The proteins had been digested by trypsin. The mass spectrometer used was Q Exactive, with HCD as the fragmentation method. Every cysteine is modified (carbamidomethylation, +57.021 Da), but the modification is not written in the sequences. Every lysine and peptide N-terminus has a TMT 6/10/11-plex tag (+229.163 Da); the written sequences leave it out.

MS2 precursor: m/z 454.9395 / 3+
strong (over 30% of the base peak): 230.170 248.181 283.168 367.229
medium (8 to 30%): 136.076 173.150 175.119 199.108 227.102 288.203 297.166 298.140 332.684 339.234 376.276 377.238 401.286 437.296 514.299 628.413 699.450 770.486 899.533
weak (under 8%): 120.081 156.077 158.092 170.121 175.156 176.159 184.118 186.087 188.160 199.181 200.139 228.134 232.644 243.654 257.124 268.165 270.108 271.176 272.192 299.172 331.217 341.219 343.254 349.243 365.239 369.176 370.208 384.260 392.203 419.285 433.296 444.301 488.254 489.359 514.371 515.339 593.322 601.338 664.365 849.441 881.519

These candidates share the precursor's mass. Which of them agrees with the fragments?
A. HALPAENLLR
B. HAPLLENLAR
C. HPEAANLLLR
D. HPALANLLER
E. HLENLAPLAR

The answer is HPEAANLLLR, option C.

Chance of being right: 99%
Ion assignments: y1 at 175.119, y2 at 288.203, y3 at 401.286, y4 at 514.371, y5 at 628.413, y6 at 699.450, y7 at 770.486, y8 at 899.533, b1 at 367.229, b1 2+ at 184.118, b2 2+ at 232.644, b3 at 593.322, b3 2+ at 297.166, b4 at 664.365, b4 2+ at 332.684, b6 at 849.441, y1-NH3 at 158.092, y2-NH3 at 271.176, y3-NH3 at 384.260, y7-NH3 2+ at 377.238, y8-H2O at 881.519, a1 at 339.234, internal AAN at 257.124, internal PEA at 298.140, internal ANL at 299.172, internal NLL at 341.219, internal PEAA at 369.176, internal AANL at 370.208, tag ion at 230.170